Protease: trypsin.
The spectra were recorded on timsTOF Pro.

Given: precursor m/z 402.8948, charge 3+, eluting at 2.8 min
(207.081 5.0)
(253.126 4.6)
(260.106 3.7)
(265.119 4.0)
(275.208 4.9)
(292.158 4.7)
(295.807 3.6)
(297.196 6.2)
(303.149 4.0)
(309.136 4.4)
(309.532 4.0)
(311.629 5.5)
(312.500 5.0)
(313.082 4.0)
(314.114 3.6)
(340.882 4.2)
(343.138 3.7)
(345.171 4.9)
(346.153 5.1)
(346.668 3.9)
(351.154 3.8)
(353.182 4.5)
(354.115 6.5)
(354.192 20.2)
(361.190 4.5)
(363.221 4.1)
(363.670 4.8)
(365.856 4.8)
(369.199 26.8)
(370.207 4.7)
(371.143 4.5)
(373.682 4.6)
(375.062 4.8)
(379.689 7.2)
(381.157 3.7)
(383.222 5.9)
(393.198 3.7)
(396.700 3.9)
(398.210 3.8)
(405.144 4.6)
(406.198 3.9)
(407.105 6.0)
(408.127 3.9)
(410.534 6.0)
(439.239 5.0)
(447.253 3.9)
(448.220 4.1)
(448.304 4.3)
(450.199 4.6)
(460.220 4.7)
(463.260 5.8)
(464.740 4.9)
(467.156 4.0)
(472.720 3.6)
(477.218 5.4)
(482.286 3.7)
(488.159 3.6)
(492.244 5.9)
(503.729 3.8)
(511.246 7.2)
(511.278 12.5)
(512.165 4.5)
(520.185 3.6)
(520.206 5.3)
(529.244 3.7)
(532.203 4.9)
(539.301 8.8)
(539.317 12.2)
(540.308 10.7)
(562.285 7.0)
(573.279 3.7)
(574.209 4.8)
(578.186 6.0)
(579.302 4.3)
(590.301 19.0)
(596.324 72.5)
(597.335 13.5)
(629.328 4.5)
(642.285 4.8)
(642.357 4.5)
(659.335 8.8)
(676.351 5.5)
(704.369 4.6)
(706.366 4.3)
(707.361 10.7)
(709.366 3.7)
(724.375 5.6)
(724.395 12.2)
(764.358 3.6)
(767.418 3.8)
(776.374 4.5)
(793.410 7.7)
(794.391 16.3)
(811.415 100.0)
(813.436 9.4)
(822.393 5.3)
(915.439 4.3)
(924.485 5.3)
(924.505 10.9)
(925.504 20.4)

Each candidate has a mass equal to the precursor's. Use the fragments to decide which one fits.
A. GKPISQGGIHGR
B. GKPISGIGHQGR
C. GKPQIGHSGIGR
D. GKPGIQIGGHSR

Answer: A
The b and y ions that match come to 8 for A, 5 for B, 2 for C and 2 for D.

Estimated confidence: 0.99
Peak labels:
811.42 y8
596.32 y6
369.20 y3
354.19 b8-H2O^2
794.39 y8-NH3
511.28 y10^2
724.40 y7
924.51 y9
707.36 y7-NH3
539.30 y5
793.41 y8-H2O
579.30 y6-NH3
482.29 y4